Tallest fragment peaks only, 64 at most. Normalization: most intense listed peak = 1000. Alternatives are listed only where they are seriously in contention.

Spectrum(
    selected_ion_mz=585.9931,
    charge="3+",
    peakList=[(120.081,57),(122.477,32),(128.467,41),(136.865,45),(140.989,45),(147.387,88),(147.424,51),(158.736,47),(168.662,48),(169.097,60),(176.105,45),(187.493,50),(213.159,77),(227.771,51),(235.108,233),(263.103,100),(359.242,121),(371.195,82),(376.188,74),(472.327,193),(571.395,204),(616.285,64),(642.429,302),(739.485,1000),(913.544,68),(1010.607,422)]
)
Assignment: DFLQELPSSPAVIALR
Posterior probability: 0.99
Molecular formula: C80H130N20O24
Theoretical neutral mass: 1754.9567 Da
Share of listed intensity explained: 83%
Backbone bonds with an ion: 9 of 15
Protein match: Cytosolic Fe-S cluster assembly factor NUBP1 homolog (LOC113498104, A0A7E5VZS9)
Position in protein: 287-302
Neutral mass: 1754.957 Da
Stretches of unproven order: D1-F2, Q4-L6, A14-R16
Interpreted peaks: 120.081 Imm-F; 169.097 PA internal; 213.159 VI internal; 235.108 a2; 263.103 b2; 359.242 y3; 371.195 LQE internal; 376.188 b3; 472.327 y4; 571.395 y5; 642.429 y6; 739.485 y7; 913.544 y9; 1010.607 y10

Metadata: Species listed for the study: Spodoptera frugiperda and Trichoplusia ni. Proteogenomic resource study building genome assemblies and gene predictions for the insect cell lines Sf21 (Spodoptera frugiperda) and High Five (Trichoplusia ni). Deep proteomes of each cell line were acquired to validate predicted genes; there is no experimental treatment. The sample: strain: High Five; material: cells; extract: tryptic peptides, high pH reversed-phase prefractionated; method: MaxQuant Andromeda peak list, HCD FTMS. The digest was prepared with trypsin. Charge deconvolution was applied to those fragments whose charge was readable.